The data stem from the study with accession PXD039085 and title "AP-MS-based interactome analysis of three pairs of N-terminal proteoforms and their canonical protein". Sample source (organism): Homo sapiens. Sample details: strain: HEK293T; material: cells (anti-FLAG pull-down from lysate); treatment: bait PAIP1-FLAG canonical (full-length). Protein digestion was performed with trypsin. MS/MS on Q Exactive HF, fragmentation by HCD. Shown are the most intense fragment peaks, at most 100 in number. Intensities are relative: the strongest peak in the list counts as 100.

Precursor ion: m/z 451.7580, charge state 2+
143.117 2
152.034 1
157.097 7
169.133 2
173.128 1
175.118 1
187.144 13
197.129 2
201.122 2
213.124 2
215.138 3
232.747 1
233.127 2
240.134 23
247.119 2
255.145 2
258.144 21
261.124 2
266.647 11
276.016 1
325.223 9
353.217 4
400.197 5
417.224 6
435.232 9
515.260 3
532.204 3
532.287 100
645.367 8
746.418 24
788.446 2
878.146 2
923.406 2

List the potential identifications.
* GVTIPYRP, high, 99%

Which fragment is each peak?
157.097 -> b2, 173.128 -> VT-CO internal, 187.144 -> TI-CO internal, 197.129 -> TI-H2O internal, 201.122 -> VT internal, 215.138 -> TI internal, 233.127 -> PY-CO internal, 240.134 -> b3-H2O, 255.145 -> y2-NH3, 258.144 -> b3, 261.124 -> PY internal, 266.647 -> y4 2+, 353.217 -> b4-H2O, 417.224 -> y3-H2O, 435.232 -> y3, 515.260 -> y4-NH3, 532.287 -> y4, 645.367 -> y5, 746.418 -> y6

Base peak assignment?
m/z: 532.287 | Ion: y4 | Description: the last 4 residues (PYRP), charge 1+